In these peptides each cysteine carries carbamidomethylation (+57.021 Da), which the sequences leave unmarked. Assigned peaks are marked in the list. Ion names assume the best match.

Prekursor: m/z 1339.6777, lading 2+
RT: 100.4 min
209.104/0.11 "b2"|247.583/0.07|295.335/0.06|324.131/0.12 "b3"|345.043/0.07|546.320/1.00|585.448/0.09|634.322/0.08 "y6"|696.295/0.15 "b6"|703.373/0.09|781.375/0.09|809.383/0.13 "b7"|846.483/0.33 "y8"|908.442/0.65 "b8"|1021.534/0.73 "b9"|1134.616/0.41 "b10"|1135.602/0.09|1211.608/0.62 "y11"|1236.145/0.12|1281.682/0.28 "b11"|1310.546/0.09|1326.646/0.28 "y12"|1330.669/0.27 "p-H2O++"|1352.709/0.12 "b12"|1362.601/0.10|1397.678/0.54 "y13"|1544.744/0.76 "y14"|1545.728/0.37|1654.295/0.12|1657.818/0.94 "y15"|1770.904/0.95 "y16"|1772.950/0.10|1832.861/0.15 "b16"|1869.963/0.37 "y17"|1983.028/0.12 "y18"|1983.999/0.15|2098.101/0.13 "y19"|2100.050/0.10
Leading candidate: HADKEDLVILFADSYDVLFASGPR
Assignment confidence: 0.99
Mods: none; Chemical formula: C122H184N30O38; Explained intensity: 75%; Cleavages seen: 13 of 23; From protein: Procollagen-lysine,2-oxoglutarate 5-dioxygenase 1 (PLOD1, Q02809); Protein's organism: Homo sapiens; Observed mass: 2677.341 Da; Order not fixed by the main ion series: H1-A2, K4-E5, S14-D16, V17-L18, F19-R24

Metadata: In terms of species, the sample is from Homo sapiens. Sample conditions: strain: U2OS; treatment: hydroxyurea; time: 2 h; extract: His10-SUMO-2 conjugate purification (denaturing). Proteolysis: trypsin. The peptide ions were fragmented by HCD.